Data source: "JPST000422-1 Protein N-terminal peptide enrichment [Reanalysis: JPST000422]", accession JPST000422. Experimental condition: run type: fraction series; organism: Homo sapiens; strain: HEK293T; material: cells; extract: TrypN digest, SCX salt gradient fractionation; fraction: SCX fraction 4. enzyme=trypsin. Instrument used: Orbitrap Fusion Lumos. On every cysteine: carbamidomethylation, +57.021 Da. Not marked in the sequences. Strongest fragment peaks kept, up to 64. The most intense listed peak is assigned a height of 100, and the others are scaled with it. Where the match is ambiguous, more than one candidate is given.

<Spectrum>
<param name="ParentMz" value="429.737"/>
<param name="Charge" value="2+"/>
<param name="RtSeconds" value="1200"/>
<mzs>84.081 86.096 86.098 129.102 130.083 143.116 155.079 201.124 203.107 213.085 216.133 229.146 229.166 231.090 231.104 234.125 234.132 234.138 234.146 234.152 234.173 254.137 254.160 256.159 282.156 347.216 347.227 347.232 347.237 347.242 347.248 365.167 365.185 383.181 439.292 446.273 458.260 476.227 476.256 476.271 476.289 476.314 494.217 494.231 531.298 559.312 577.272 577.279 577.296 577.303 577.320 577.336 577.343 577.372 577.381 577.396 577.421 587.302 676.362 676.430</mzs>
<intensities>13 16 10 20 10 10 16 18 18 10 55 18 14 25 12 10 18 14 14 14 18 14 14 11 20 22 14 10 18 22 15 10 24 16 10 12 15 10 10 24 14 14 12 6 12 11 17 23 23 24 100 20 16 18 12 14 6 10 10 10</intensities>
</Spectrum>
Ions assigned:
mz,ion
234.15,y2 +SK
347.23,y3 +L
476.27,y4 +E
577.32,y5 +T
676.36,y6 +V
282.16,b3 +[Gln->pyro-Glu]-QAV
383.18,b4 +T
129.10,y1-H2O
130.08,y1-NH3
216.13,y2-H2O
458.26,y4-H2O
559.31,y5-H2O
365.19,b4-H2O
494.23,b5-H2O
155.08,a2
254.16,a3
84.08,K-NH3 immonium
86.10,L/I immonium
Sequence: [Gln->pyro-Glu]-QAVTELSK (confidence 0.99)
Chemical formula: C37H63N9O14 | Theoretical neutral mass: 857.4494 Da | Explained intensity: 39% | Bond coverage: 5 of 7 | Measured neutral mass: 857.459 Da | Order taken from the database: Q1-A2, S7-K8